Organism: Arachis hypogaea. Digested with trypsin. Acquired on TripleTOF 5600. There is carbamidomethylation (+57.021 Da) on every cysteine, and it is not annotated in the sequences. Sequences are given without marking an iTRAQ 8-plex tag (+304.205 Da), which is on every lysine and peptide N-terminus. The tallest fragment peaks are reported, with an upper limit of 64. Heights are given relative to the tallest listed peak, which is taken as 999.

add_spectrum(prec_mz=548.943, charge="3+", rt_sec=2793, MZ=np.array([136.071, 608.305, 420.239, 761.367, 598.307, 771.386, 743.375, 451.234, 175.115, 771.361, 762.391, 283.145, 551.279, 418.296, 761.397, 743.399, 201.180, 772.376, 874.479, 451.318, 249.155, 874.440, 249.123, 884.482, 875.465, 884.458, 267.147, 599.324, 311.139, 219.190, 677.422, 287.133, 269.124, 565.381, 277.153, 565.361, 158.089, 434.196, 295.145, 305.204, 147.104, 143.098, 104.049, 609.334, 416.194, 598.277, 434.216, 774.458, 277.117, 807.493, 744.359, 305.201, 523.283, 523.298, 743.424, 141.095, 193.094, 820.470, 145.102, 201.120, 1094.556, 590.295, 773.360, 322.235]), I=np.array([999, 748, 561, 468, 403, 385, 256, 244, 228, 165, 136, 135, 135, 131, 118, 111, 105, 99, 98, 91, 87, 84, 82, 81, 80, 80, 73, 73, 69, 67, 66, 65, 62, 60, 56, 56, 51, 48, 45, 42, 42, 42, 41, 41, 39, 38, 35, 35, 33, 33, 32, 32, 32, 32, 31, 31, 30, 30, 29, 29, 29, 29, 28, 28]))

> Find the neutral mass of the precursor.
Take the m/z, subtract 1.00728, multiply what remains by 3, and you get 1643.807 Da.

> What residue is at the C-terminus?
Residue: arginine (R).

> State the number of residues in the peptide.
10 residues long.

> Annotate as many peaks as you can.
451.23 -> y3 +FER, 598.31 -> y4 +F, 761.37 -> y5 +Y, 874.44 -> y6 +L, 420.24 -> b1 +D, 551.28 -> b2 +M, 608.31 -> b3 +G, 771.36 -> b4 +Y, 884.46 -> b5 +L, 287.13 -> y2-17, 434.20 -> y3-17, 590.30 -> b3-18, 523.28 -> a2, 743.38 -> a4

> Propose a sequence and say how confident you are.
1) DMGYLYFFER, 99%

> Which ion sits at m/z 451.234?
m/z: 451.234 | Ion: y3 | Description: the last 3 residues (FER), charge 1+

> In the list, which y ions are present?
y3, y4, y5 and y6.